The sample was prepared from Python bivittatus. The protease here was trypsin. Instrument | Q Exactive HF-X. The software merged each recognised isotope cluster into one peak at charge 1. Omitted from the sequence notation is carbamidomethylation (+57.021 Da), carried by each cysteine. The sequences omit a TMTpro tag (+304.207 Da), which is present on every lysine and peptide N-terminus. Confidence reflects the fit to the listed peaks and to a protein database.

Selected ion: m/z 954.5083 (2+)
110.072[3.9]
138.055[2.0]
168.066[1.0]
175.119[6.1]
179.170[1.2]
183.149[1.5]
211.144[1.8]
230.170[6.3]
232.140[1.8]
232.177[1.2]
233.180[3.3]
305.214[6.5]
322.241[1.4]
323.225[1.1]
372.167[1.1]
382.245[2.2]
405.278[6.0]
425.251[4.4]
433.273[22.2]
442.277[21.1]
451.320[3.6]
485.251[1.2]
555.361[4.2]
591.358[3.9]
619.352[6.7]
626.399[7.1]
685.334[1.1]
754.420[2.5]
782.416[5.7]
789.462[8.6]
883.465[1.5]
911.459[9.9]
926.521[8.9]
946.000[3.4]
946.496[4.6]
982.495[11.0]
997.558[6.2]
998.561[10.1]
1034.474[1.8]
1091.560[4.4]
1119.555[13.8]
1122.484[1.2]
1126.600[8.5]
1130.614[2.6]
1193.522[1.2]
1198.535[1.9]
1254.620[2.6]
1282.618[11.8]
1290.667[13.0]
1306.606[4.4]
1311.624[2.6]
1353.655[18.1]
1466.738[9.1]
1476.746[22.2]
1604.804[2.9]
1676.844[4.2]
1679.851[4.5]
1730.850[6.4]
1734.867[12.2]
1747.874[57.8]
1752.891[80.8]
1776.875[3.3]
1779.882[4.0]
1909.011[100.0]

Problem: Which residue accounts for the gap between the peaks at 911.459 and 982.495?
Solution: The difference is 71.036, which corresponds to alanine (A), residue mass 71.037.

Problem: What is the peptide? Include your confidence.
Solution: QWYEAHYALPLGR (confident)

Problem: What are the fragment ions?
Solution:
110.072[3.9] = imm(H)
138.055[2.0] = none
168.066[1.0] = none
175.119[6.1] = y1
179.170[1.2] = none
183.149[1.5] = none
211.144[1.8] = none
230.170[6.3] = none
232.140[1.8] = y2
232.177[1.2] = none
233.180[3.3] = none
305.214[6.5] = tag ion
322.241[1.4] = none
323.225[1.1] = none
372.167[1.1] = internal-AHY
382.245[2.2] = none
405.278[6.0] = a1
425.251[4.4] = y4-NH3
433.273[22.2] = b1
442.277[21.1] = y4
451.320[3.6] = none
485.251[1.2] = internal-HYAL
555.361[4.2] = y5
591.358[3.9] = a2
619.352[6.7] = b2
626.399[7.1] = y6
685.334[1.1] = none
754.420[2.5] = a3
782.416[5.7] = b3
789.462[8.6] = y7
883.465[1.5] = a4
911.459[9.9] = b4
926.521[8.9] = y8
946.000[3.4] = parent-NH3(2+)
946.496[4.6] = parent-NH3(2+) iso1
982.495[11.0] = b5
997.558[6.2] = y9
998.561[10.1] = none
1034.474[1.8] = none
1091.560[4.4] = a6
1119.555[13.8] = b6
1122.484[1.2] = none
1126.600[8.5] = y10
1130.614[2.6] = none
1193.522[1.2] = none
1198.535[1.9] = none
1254.620[2.6] = a7
1282.618[11.8] = b7
1290.667[13.0] = none
1306.606[4.4] = none
1311.624[2.6] = none
1353.655[18.1] = b8
1466.738[9.1] = b9
1476.746[22.2] = none
1604.804[2.9] = none
1676.844[4.2] = none
1679.851[4.5] = none
1730.850[6.4] = none
1734.867[12.2] = none
1747.874[57.8] = none
1752.891[80.8] = none
1776.875[3.3] = none
1779.882[4.0] = none
1909.011[100.0] = none

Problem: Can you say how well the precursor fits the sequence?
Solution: The deviation from the calculated m/z of 954.5080 is +0.3 ppm.